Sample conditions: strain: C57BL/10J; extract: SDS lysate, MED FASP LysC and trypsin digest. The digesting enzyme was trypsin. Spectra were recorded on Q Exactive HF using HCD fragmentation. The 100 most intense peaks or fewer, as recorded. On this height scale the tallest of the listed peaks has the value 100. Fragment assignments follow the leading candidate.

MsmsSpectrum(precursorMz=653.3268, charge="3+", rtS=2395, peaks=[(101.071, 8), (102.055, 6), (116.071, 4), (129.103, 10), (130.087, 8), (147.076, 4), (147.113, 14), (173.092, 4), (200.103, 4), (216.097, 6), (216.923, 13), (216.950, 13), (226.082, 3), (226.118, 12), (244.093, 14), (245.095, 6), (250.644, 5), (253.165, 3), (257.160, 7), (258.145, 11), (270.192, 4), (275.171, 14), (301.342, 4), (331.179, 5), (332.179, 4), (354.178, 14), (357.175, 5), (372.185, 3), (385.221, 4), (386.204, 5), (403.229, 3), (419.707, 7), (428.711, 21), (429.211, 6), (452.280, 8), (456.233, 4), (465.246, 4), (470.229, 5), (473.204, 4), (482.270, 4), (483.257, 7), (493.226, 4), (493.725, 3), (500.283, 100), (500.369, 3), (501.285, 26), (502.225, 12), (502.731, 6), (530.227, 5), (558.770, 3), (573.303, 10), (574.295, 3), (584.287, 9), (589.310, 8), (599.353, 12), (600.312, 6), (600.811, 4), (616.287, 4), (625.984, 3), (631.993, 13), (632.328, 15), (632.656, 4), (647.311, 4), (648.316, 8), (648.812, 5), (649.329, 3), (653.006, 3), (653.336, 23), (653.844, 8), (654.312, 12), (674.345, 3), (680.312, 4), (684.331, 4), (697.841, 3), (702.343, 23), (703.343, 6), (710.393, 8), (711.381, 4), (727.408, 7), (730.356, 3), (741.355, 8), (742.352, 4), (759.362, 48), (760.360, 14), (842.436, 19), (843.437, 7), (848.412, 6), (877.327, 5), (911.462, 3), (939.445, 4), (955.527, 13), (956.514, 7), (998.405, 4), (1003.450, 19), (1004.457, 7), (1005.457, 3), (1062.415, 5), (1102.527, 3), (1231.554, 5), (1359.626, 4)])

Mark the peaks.
500.28 y4 | 759.36 b7 | 501.29 y4 isotope | 702.34 b6 | 428.71 b8++ | 1003.45 b9 | 842.44 y7 | 632.33 prec-CH4SO+++ isotope | 760.36 b7 isotope | 147.11 y1 | 354.18 int PQQ | 244.09 int DQ | 275.17 y2 | 955.53 y8 | 631.99 prec-CH4SO+++ | 599.35 y5 | 502.23 b9++ | 226.12 int PQ | 258.15 y2-NH3 | 573.30 b5 | 129.10 y1-H2O | 101.07 imm. Q | 741.36 b7-H2O | 130.09 y1-NH3 | 843.44 y7 isotope | 727.41 y6 | 1004.46 b9 isotope | 257.16 y2-H2O | 483.26 y4-NH3 | 419.71 b8-H2O++ | 600.31 y10++ | 245.10 int PM[Oxidation] | 429.21 b8++ isotope | 216.10 int DQ-CO | 703.34 b6 isotope | 102.06 imm. E | 357.18 int LDQ | 386.20 y3-NH3 | 250.64 y4++ | 1231.55 b11 | 473.20 int PM[Oxidation]LD | 482.27 y4-H2O | 1359.63 b12 | 680.31 b12++ | 493.23 b9-H2O++ | 600.81 y10++ isotope | 270.19 b2 | 616.29 b11++ | 385.22 y3-H2O | 684.33 b6-H2O | 558.77 b10++ | 253.17 b2-NH3 | 1005.46 b9 2nd isotope | 493.73 b9-H2O++ isotope | 674.35 a6 | 403.23 y3

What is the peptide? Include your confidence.
1. LRSSEEGPM[Oxidation]LDQVPQQK	0.99

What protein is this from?
Isoform 4 of Microtubule-associated protein 4 (Map4, P27546-4), residues 274 to 290; it is shared, with other genes numbering 1.

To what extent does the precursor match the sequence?
The error is +0.6 ppm relative to the theoretical m/z of 653.3264.